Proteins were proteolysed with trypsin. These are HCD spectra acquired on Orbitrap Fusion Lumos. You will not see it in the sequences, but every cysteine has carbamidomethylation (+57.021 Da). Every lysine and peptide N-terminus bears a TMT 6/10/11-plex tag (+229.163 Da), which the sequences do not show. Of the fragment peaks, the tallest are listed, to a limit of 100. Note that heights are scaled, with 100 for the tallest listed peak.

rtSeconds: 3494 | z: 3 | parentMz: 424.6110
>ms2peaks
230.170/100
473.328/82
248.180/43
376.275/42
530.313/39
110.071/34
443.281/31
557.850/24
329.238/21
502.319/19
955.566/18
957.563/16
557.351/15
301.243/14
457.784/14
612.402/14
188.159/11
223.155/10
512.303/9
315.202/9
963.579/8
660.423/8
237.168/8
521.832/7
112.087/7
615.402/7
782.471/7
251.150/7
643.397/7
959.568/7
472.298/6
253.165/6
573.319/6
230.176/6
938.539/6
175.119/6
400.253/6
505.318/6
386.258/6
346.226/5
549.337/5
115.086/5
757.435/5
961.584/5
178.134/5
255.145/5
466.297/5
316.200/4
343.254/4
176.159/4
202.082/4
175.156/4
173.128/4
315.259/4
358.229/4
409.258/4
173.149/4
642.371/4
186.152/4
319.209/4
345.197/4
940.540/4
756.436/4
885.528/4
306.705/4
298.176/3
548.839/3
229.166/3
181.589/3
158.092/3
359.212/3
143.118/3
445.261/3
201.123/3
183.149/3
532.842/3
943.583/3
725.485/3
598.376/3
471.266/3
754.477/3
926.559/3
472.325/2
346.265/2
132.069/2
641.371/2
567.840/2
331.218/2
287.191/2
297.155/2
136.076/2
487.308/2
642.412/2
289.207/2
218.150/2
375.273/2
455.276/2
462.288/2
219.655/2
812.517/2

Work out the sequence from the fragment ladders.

For the precursor at m/z 424.6110 in charge state 3+, the neutral mass is 1270.811 Da.

y ladder (C-terminus first), start = water + proton (19.018):
y1 376.275: +357.257 = K(+229.16)
y2 473.328: +97.053 = P
y? 943.583: +470.255 = residues not identified by this step
End of the y ladder to MH+: 328.24 = V with the terminal +229.16

b-ion ladder, read starting at the N-terminus, from a single proton (1.007):
b1 329.238: +328.231 = V with the terminal +229.16
b2 443.281: +114.043 = N
b3 530.313: +87.032 = S
b4 643.397: +113.084 = L/I
Whole peptide (MH+, less water) minus the last b ion: 610.41 = residues not identified by this step

b 643.397 plus y 473.328 differs from the neutral mass plus two protons by 156.10 = R

The spectrum matches VNSLRPK, whose calculated mass is 1270.813 Da. The masses do not tell L from I, so that choice is not read from the ladders.

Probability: 99%
Peak labels:
ion	m/z
y(1)	376.275
y(2)	473.328
y(2)++	237.168
y(6)	943.583
y(6)++	472.298
y(6)+++	315.202
b(1)	329.238
b(2)	443.281
b(3)	530.313
b(4)	643.397
b(5)++	400.253
y(3)-NH3	612.402
y(3)-NH3++	306.705
y(4)-NH3	725.485
y(5)-NH3	812.517
y(6)-NH3	926.559
b(3)-H2O	512.303
b(5)-NH3	782.471
a(1)	301.243
a(3)	502.319
a(4)	615.402
int(NSLR)	471.266
immonium R-NH3	112.087
intact tag	230.170